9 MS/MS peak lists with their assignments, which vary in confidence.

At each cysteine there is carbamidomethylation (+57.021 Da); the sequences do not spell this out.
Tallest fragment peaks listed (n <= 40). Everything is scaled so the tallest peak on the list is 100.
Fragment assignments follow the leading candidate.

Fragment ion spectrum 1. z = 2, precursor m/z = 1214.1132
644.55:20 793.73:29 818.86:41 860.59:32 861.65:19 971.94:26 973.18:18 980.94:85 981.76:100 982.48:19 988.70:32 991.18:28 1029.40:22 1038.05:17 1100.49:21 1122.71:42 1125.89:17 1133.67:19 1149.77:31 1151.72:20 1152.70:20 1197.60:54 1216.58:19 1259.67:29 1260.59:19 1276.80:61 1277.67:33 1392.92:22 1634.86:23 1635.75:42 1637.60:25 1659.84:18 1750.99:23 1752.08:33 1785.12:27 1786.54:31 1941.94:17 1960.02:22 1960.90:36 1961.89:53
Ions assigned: 980.94 y17++, 1276.80 y11, 1277.67 y11 isotope, 860.59 y8, 988.70 y9, 793.73 b8, 1259.67 y11-NH3, 1634.86 y14, 1960.02 y17, 644.55 y6, 1151.72 b11, 861.65 y8 isotope, 1133.67 b11-H2O, 1260.59 y11-NH3 isotope, 1941.94 y17-H2O
ID: IAGILPLDNEDQCKTDGIDLAR
Chance of being right: 90%
Chemical formula: C102H171N29O37S
Bond coverage: 6 of 21

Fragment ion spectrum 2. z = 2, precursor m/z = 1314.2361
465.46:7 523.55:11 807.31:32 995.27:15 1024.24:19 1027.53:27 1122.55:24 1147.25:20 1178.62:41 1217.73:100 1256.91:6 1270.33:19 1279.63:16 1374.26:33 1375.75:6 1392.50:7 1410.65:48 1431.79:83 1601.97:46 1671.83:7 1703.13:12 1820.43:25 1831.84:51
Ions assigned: 1217.73 y11, 1431.79 y13, 1831.84 y17, 1410.65 b14, 1601.97 y15, 1178.62 b12-H2O, 807.31 y7, 1279.63 b13-H2O, 1703.13 y16
ID: IVLATNIAETGITIPDVVFVIDTGR
Chance of being right: 90%
Chemical formula: C119H199N29O37
Bond coverage: 6 of 24

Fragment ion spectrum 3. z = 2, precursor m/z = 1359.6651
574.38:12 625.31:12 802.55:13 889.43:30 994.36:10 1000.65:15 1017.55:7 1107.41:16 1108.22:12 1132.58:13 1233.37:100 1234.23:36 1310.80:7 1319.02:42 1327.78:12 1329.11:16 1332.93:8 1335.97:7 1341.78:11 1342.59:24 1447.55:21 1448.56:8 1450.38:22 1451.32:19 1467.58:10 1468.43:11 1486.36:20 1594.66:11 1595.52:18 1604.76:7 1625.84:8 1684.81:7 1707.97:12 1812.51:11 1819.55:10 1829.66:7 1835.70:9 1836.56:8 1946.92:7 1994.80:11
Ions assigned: 1233.37 y11, 1234.23 y11 isotope, 889.43 y8, 1447.55 y13, 1107.41 b10-NH3, 802.55 y7, 1132.58 y10, 625.31 b6-NH3, 1108.22 b10-NH3 isotope, 574.38 y5, 1707.97 y15, 1468.43 b13-H2O isotope, 1594.66 y14, 994.36 b9-NH3, 1467.58 b13-H2O, 1835.70 y16, 1448.56 y13 isotope, 1836.56 y16 isotope, 1017.55 y9, 1684.81 b15-NH3, 1946.92 y17-NH3, 1829.66 b16
ID: QDIGDILQQIM[Oxidation]TITDQSLDEAQAR
Chance of being right: 90%
Chemical formula: C112H188N32O44S
Bond coverage: 10 of 23

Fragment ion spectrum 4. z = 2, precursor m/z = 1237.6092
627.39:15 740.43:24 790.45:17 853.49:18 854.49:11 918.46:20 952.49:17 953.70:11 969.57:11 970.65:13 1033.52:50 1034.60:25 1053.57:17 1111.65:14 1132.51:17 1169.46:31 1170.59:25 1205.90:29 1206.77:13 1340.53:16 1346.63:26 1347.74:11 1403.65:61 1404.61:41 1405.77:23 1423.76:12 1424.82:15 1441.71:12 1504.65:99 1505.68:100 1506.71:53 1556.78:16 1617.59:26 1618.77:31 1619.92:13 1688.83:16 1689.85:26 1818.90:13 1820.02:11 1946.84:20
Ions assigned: 1505.68 y13 isotope, 1504.65 y13, 1403.65 y12, 1033.52 y8, 1404.61 y12 isotope, 1346.63 y11, 1034.60 y8 isotope, 918.46 y7, 1053.57 b12-H2O, 1132.51 y9, 790.45 y6, 952.49 b11-H2O, 1556.78 b17, 1688.83 y15, 627.39 y5, 970.65 b11, 1441.71 b16, 1423.76 b16-H2O, 1347.74 y11 isotope
ID: VSLGGDGAEAITGLTVDQYGM[Oxidation]LYK
Chance of being right: 90%
Chemical formula: C108H172N26O38S
Bond coverage: 9 of 23

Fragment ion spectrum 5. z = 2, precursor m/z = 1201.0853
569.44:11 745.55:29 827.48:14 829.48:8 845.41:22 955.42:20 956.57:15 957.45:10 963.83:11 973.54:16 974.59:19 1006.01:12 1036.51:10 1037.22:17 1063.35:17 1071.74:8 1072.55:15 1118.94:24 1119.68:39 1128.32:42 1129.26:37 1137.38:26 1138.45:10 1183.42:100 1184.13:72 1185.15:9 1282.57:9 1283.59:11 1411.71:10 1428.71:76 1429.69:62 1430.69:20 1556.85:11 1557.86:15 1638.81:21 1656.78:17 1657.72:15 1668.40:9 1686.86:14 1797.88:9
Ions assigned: 1428.71 y12, 1429.69 y12 isotope, 1128.32 b19++, 745.55 y6, 845.41 b7, 1638.81 b14-H2O, 955.42 b8-H2O, 974.59 y8, 1656.78 b14, 973.54 b8, 1657.72 b14 isotope, 827.48 b7-H2O, 1556.85 y13, 569.44 b5-H2O, 1036.51 y17++, 1411.71 y12-NH3, 1797.88 y15-NH3, 1071.74 b18++
ID: EAEKEEEKPEVENDKEDLLK
Chance of being right: 90%
Chemical formula: C101H165N25O42
Bond coverage: 7 of 19

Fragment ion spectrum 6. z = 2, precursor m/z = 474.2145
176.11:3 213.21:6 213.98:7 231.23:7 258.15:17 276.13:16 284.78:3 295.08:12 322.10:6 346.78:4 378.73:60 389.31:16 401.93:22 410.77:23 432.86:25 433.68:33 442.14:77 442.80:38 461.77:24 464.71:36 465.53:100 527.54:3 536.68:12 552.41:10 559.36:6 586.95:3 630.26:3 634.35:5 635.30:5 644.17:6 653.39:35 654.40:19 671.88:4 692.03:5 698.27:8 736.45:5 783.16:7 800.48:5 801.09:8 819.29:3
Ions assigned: 465.53 p-H2O++, 653.39 y5, 654.40 y5 isotope, 258.15 y2-H2O, 276.13 y2, 389.31 y3, 295.08 b2, 552.41 y4, 801.09 b6, 559.36 b4, 635.30 y5-H2O, 800.48 y6
ID: M[Oxidation]M[Oxidation]TYIEK
Chance of being right: 99%
Chemical formula: C40H66N8O14S2
Bond coverage: 6 of 6

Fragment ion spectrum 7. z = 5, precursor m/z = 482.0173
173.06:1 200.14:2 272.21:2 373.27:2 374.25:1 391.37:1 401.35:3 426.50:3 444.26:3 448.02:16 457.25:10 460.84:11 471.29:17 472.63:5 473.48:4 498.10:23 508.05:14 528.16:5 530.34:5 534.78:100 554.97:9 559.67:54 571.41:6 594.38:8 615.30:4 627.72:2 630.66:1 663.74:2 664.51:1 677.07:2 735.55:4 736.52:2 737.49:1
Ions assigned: 534.78 b8++, 559.67 y4, 401.35 y6++
ID: CDICQM[Oxidation]PFSVYSTLEKHM[Oxidation]K
Chance of being right: 60%

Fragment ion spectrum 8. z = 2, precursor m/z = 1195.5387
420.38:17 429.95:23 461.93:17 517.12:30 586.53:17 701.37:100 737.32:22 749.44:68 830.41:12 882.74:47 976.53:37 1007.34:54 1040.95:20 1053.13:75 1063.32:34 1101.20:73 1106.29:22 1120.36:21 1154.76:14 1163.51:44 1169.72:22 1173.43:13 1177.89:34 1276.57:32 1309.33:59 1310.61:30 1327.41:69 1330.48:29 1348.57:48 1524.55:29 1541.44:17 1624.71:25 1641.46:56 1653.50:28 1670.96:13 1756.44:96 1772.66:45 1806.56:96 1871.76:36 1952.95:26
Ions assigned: 1756.44 b16, 1327.41 b12, 749.44 y7, 1309.33 b12-H2O, 1641.46 b15, 1772.66 y16, 976.53 y9, 1871.76 b17, 1063.32 y10, 1276.57 y12, 1524.55 y14, 1653.50 y15-H2O, 1624.71 b15-NH3, 429.95 b4, 420.38 y4, 830.41 y8-H2O
ID: TAQETSTM[Oxidation]TM[Oxidation]NVSQVDDVVSSK
Chance of being right: 90%
Chemical formula: C94H160N26O42S2
Bond coverage: 10 of 21

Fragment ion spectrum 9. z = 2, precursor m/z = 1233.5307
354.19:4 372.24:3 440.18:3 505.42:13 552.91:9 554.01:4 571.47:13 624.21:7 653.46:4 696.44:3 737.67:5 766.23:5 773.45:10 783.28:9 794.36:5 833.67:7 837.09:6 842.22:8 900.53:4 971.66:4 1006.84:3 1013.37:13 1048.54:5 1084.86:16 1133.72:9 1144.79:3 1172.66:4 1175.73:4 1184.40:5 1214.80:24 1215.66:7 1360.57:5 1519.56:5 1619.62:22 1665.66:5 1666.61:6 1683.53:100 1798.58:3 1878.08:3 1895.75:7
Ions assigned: 1683.53 y15, 571.47 b5, 1013.37 y18++, 1133.72 y20++, 783.28 y7 or b7, 1895.75 y17, 1360.57 y12
ID: AQIEEPDPPEM[Oxidation]ETSLDSSEM[Oxidation]AK
Chance of being right: 90%
Chemical formula: C100H160N24O44S2
Bond coverage: 5 of 21

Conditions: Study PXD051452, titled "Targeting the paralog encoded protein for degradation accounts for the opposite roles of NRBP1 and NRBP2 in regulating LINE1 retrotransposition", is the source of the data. The material is from Homo sapiens. The study asks how the paralogous pseudokinases NRBP1 and NRBP2 regulate LINE1 retrotransposition. Endogenous NRBP1/2 was immunoprecipitated from MCF-7 cells with an antibody recognising both proteins and compared with a normal rabbit IgG control, in three replicates, to define the interactome. Proteins were proteolysed with trypsin. The fragment scans are low resolution (about ±0.5 m/z).